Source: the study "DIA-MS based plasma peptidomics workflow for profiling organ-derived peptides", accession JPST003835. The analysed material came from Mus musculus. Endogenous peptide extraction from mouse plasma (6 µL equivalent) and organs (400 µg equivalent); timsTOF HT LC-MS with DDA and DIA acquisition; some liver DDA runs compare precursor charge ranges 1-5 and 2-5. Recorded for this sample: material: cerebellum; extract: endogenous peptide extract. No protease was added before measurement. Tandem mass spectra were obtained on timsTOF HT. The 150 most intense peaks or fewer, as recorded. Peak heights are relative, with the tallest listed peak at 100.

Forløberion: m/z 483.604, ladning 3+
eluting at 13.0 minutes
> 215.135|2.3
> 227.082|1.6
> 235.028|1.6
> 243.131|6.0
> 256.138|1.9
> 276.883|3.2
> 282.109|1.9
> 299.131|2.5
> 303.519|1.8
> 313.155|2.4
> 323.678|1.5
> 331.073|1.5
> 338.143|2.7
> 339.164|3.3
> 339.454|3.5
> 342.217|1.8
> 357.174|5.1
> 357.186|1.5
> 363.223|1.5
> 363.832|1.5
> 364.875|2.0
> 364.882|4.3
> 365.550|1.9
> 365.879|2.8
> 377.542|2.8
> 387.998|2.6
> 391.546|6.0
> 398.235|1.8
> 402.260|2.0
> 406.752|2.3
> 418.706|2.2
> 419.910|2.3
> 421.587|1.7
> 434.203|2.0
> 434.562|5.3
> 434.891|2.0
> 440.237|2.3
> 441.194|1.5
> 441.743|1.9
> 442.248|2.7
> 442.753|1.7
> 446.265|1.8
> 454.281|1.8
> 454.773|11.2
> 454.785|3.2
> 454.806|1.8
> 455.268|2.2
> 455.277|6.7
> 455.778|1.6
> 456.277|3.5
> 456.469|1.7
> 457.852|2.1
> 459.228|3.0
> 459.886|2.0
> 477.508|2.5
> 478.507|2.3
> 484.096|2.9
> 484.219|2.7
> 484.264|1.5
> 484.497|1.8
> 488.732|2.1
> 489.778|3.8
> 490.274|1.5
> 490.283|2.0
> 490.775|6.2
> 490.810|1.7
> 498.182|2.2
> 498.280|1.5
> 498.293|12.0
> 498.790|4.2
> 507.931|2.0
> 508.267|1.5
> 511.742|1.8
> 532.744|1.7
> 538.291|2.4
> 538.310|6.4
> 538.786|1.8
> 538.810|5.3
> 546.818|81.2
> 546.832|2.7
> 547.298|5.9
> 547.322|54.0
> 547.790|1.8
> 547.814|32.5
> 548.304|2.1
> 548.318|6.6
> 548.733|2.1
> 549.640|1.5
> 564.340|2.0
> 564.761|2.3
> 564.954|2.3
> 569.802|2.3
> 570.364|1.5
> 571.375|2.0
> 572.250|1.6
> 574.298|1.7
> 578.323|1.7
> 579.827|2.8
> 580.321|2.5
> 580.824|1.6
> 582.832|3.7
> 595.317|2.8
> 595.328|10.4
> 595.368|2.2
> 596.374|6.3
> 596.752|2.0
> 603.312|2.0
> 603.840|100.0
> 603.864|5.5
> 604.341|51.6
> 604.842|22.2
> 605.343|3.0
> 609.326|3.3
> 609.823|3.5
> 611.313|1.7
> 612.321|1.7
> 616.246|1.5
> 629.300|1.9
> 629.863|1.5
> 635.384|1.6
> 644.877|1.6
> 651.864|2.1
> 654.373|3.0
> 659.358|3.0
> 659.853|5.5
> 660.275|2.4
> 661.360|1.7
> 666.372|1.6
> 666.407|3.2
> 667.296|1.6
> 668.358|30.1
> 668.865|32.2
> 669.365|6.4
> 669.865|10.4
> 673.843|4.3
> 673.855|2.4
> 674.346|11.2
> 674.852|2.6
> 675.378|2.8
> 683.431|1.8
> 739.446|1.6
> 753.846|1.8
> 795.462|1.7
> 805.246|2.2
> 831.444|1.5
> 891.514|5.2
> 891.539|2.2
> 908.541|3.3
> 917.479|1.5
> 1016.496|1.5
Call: LENPSPQAPARRL (confidence 99%)
PTMs: none
Monoisotopic mass: 1447.7896 Da
Share of listed intensity explained: 60%
Backbone bonds with an ion: 7 of 12
From protein: ProSAAS (Pcsk1n, Q9QXV0)
Protein positions: 243-255
Organism: Mus musculus
Precursor neutral mass: 1447.790 Da
Order not shown by the fragments: P6-Q7, A8-R12
Annotation:
603.840 → y11^2
546.818 → y10^2
547.322 → y10^2 iso1
604.341 → y11^2 iso1
668.865 → y12^2 iso1
668.358 → y12^2
604.842 → y11^2 iso2
498.293 → y9^2
454.773 → y8^2
669.865 → y12^2 iso3
595.328 → y11-NH3^2
538.310 → y10-NH3^2
669.365 → y12^2 iso2
243.131 → b2
659.853 → y12-NH3^2
538.810 → y10-NH3^2 iso1
891.514 → y8-NH3
357.174 → b3
364.882 → y10^3
489.778 → y9-NH3^2
339.164 → b3-H2O
908.541 → y8
666.407 → y6-NH3
605.343 → y11^2 iso3
659.358 → b12^2
215.135 → a2
595.368 → y5-NH3
490.283 → y9-NH3^2 iso1
446.265 → y8-NH3^2
342.217 → y6^2
683.431 → y6